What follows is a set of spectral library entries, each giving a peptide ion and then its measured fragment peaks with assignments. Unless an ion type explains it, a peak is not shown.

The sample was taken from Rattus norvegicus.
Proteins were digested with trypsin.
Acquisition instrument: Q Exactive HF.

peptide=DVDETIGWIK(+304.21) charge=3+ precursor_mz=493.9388
807.504 <9%> "y4"
750.482 <9%> "y3"
730.328 <3%> "b7"
712.313 <3%> "b7-H2O"
564.403 <38%> "y2"
560.217 <3%> "b5"
542.211 <5%> "b5-H2O"
451.320 <100%> "y1"
346.124 <12%> "internal DET"
330.129 <7%> "b3"
328.114 <16%> "internal DET-H2O"
305.214 <6%> "whole tag"
245.077 <19%> "internal DE"
244.108 <13%> "internal GW"
217.082 <7%> "internal DE-CO"
216.113 <7%> "internal GW-CO"
215.102 <11%> "b2"
187.108 <62%> "a2"
159.092 <52%> "immonium W"
Probability correct: 99%